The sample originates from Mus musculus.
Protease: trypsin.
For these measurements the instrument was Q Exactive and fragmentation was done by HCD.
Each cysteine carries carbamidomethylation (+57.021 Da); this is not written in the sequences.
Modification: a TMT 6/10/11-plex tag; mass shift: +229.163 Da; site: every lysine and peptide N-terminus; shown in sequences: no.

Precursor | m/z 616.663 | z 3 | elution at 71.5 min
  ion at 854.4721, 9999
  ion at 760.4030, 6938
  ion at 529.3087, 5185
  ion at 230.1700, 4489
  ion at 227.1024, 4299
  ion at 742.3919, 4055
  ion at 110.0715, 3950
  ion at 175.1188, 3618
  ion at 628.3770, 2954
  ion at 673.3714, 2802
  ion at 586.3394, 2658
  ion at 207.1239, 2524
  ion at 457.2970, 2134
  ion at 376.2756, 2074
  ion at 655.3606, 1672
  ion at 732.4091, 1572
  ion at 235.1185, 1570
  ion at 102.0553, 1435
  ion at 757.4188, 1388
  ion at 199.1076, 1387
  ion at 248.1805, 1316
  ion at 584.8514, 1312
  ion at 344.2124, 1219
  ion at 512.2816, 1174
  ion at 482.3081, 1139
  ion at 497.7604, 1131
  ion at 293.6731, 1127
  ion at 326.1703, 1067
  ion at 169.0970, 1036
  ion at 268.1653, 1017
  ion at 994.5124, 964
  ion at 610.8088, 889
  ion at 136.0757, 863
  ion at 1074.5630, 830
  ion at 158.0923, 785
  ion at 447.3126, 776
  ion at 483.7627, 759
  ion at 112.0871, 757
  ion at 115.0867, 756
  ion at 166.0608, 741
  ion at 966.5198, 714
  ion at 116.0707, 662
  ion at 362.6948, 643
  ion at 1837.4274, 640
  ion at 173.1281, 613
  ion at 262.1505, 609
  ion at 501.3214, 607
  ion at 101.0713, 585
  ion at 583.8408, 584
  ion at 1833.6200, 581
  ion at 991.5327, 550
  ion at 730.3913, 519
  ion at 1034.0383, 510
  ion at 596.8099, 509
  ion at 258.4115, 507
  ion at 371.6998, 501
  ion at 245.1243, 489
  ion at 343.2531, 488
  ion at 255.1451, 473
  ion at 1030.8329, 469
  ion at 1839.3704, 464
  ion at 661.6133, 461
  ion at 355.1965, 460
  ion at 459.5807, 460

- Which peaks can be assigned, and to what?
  {"102.0553": "immonium E", "110.0715": "immonium H", "112.0871": "immonium R-NH3", "158.0923": "y1-NH3", "169.0970": "internal-PA", "175.1188": "y1", "199.1076": "internal-PE-CO", "207.1239": "internal-PH-CO", "227.1024": "internal-PE", "230.1700": "intact tag", "235.1185": "internal-PH", "245.1243": "y2-NH3", "262.1505": "y2", "268.1653": "internal-VPA", "326.1703": "internal-PEV", "344.2124": "b1", "355.1965": "internal-PAVS", "457.2970": "b2", "497.7604": "b7^2+", "512.2816": "y5-NH3", "529.3087": "y5", "586.3394": "b3", "610.8088": "b9^2+", "628.3770": "y6", "655.3606": "b4-H2O", "673.3714": "b4", "732.4091": "a5", "742.3919": "b5-H2O", "757.4188": "y7", "760.4030": "b5", "854.4721": "y8", "966.5198": "a7", "991.5327": "y9", "994.5124": "b7"}

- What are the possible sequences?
    NLESSPHPEVPAVSR (99%)